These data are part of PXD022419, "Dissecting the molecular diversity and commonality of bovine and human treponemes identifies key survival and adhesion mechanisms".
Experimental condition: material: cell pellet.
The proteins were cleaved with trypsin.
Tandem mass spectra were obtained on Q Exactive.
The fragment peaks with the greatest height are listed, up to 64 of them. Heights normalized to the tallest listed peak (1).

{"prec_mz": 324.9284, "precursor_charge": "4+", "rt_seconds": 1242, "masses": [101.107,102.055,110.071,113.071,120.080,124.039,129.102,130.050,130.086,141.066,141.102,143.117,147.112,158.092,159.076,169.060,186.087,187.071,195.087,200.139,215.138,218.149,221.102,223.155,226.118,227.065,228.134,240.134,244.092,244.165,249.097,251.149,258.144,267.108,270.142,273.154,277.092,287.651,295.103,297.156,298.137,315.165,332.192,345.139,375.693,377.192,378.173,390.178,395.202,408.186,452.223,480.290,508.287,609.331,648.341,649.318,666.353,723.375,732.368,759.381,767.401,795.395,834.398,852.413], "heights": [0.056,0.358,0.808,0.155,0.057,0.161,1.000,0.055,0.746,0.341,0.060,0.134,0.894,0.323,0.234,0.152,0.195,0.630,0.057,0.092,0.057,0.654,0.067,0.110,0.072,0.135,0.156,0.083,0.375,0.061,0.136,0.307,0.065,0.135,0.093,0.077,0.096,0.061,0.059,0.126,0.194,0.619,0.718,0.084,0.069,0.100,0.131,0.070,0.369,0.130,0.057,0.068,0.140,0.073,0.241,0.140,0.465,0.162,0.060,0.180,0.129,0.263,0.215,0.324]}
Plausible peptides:
  KEHLTGEGLNAK	very high, 99%
Mods: none | Elemental formula: C55H93N17O19 | Bonds covered: 10 of 11 | Protein match: Thioredoxin (HMPREF9195_02120, A0AA87TEA1)
What each peak is: a(1) 101.11 | immonium E 102.06 | immonium H 110.07 | y(1)-H2O 129.10 | y(1)-NH3 130.09 | int. TG-H2O 141.07 | y(1) 147.11 | int. NA-CO 158.09 | int. TG 159.08 | int. GE-H2O 169.06 | int. NA 186.09 | int. GE 187.07 | y(2)-H2O 200.14 | int. LT 215.14 | y(2) 218.15 | int. HL-CO 223.16 | int. LN 228.13 | b(2)-H2O 240.13 | int. GEG 244.09 | int. EH-H2O 249.10 | int. HL 251.15 | b(2) 258.14 | int. EH 267.11 | y(3)-NH3 315.17 | y(3) 332.19 | int. TGEG 345.14 | b(3)-H2O 377.19 | b(3)-NH3 378.17 | b(3) 395.20 | a(4) 480.29 | b(4) 508.29 | b(5) 609.33 | b(6)-H2O 648.34 | b(6) 666.35 | a(7) 767.40 | b(7) 795.40 | b(8)-H2O 834.40 | b(8) 852.41